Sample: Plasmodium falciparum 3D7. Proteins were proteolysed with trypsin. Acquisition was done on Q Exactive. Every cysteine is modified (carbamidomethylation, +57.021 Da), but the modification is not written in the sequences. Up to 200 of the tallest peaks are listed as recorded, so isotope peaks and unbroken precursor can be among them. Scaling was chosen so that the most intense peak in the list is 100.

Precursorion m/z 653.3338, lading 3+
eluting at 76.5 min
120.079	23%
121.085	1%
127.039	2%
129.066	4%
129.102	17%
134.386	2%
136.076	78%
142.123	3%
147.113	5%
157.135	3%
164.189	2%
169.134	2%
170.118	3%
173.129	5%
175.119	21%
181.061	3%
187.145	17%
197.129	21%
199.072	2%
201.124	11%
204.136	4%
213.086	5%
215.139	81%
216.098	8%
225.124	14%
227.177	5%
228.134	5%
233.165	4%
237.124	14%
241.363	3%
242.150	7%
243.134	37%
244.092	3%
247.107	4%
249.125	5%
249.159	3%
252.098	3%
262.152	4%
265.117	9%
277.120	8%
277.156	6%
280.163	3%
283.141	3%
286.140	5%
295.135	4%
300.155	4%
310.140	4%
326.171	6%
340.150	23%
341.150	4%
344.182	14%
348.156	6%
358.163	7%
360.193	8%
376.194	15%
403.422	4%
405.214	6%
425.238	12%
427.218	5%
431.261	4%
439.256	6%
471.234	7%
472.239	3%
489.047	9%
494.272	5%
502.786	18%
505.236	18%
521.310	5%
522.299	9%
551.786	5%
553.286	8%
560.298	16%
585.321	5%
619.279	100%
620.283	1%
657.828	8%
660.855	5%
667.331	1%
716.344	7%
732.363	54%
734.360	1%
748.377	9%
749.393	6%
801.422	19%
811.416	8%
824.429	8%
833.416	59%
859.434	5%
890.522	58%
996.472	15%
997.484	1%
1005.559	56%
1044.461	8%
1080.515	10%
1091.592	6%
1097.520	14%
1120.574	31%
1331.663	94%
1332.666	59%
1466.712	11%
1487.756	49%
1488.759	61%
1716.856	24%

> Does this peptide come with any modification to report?
Modifications to report: none.

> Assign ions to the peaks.
175.119 y(1) +R; 262.152 y(2) +S; 376.194 y(3) +N; 505.236 y(4) +E; 619.279 y(5) +N; 310.140 y(5)^2; 732.363 y(6) +I; 833.416 y(7) +T; 996.472 y(8) +Y; 1097.520 y(9) +T; 243.134 b(2) +IE; 344.182 b(3) +T; 585.321 b(5) +LQ; 225.124 b(2)-H2O; 326.171 b(3)-H2O; 439.256 b(4)-H2O; 215.139 a(2); 405.214 int LQY; 472.239 int ETLQ; 136.076 imm. Y; 620.283 y(5)+i; 997.484 y(8)+i

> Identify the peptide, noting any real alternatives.
IETLQYLTYTINENSR
ID confidence: secure
Could also be: -

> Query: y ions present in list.
y1, y2, y3, y4, y5, y6, y7, y8 and y9.